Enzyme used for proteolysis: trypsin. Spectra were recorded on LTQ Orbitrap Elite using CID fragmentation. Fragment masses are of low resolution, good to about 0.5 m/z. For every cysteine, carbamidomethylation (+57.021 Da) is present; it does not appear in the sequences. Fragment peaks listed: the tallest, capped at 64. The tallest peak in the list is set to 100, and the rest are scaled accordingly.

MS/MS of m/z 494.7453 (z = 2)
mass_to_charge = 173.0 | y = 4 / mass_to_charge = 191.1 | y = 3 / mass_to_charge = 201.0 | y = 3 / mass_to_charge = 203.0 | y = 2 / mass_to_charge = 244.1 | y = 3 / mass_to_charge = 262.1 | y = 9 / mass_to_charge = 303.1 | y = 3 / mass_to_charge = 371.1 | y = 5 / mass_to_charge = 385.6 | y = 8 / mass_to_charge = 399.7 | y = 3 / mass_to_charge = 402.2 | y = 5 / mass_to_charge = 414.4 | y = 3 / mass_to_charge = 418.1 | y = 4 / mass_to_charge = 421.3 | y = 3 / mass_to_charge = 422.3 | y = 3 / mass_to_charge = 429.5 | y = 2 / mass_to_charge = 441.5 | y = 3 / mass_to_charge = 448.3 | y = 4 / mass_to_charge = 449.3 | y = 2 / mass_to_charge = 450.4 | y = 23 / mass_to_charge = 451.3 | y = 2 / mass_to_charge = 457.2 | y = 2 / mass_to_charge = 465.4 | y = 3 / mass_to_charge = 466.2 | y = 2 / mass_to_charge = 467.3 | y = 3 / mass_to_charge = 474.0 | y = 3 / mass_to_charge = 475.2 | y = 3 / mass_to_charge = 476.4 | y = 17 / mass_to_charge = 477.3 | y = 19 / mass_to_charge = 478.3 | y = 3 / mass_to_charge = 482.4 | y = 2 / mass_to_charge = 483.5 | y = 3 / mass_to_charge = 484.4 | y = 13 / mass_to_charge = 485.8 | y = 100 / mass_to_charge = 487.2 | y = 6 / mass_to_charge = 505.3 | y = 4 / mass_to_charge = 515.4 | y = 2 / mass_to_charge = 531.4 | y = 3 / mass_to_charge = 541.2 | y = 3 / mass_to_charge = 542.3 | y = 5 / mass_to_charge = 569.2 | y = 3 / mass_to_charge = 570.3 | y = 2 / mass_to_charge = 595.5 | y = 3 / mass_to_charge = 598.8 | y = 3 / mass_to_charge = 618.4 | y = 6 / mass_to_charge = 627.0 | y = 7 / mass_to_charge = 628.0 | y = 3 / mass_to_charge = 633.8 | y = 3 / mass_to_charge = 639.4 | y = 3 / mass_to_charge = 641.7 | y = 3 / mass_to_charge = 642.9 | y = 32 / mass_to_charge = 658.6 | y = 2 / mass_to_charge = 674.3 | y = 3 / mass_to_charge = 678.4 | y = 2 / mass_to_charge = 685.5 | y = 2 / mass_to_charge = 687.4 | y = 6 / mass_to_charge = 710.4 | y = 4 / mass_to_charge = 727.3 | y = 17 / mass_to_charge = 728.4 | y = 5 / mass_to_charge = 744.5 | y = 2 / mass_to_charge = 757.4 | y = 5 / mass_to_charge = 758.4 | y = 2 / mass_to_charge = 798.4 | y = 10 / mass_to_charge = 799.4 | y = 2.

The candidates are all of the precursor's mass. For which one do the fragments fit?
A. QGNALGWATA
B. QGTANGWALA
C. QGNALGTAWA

Best fit: A
Matched b and y ion counts: 10 for A, 1 for B and 6 for C.

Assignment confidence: confident
Marked peaks: 191.1 y2, 262.1 y3, 371.1 b4, 448.3 y4, 467.3 b5-NH3, 484.4 b5, 485.8 prec-H2O++, 505.3 y5, 541.2 b6, 618.4 y6, 710.4 b7-NH3, 727.3 b7, 728.4 b7 M+1, 798.4 b8, 799.4 b8 M+1